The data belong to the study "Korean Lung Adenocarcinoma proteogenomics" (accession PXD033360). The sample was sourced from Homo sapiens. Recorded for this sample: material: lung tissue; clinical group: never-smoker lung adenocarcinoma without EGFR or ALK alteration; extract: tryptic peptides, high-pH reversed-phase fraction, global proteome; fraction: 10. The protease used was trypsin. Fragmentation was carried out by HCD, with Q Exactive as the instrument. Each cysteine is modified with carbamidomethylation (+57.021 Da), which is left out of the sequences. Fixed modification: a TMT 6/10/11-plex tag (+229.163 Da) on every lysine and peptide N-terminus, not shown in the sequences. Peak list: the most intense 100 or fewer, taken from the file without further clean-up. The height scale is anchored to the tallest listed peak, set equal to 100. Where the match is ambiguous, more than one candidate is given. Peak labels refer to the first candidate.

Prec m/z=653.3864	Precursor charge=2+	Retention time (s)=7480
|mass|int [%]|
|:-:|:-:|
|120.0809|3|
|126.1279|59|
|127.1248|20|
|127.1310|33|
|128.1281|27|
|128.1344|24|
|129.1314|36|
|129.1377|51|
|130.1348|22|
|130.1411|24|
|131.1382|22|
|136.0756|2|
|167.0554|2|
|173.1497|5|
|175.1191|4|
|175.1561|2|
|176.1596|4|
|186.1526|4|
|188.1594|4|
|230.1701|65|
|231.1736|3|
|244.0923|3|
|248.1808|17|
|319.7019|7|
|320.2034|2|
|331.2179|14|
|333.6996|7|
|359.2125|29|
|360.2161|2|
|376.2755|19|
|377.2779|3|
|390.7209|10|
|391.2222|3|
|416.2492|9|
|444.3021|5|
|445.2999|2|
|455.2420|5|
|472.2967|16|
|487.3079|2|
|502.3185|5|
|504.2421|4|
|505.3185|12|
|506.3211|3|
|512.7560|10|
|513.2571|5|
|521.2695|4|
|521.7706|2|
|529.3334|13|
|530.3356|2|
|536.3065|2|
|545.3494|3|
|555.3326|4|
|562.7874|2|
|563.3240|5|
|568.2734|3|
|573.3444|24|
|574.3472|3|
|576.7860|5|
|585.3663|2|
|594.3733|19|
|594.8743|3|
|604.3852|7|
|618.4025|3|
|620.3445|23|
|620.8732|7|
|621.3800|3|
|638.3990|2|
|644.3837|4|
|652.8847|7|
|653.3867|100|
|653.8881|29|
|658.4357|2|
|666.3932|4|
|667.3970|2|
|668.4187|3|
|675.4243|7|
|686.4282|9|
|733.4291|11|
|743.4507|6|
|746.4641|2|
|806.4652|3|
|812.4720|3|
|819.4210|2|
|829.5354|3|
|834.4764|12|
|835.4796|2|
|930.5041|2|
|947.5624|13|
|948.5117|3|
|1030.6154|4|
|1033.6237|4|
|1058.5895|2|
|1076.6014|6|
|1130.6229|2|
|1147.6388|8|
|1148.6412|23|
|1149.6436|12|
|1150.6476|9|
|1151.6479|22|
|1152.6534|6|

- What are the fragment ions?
  126.1279 reporter | 127.1248 reporter | 127.1310 reporter | 128.1281 reporter | 128.1344 reporter | 129.1314 reporter | 129.1377 reporter | 130.1348 reporter | 130.1411 reporter | 131.1382 reporter | 230.1701 whole tag | 231.1736 whole tag isotope | 331.2179 a1 | 359.2125 b1 | 360.2161 b1 isotope | 376.2755 y1 | 377.2779 y1 isotope | 444.3021 a2 | 472.2967 b2 | 487.3079 y2-H2O | 505.3185 y2 | 506.3211 y2 isotope | 545.3494 a3 | 555.3326 b3-H2O | 573.3444 b3 | 574.3472 b3 isotope | 604.3852 y3 | 644.3837 precursor-H2O 2+ | 653.3867 precursor 2+ | 653.8881 precursor 2+ isotope | 733.4291 y4 | 834.4764 y5 | 835.4796 y5 isotope | 930.5041 b6 | 947.5624 y6

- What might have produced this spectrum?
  {"ELTEVEK": "85%", "EITEVEK": "10%"}
I/L variants: identical fragment masses.

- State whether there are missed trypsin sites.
  No site was missed.

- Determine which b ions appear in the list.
  b1, b2, b3 and b6.

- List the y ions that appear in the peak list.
  y1, y2, y3, y4, y5 and y6.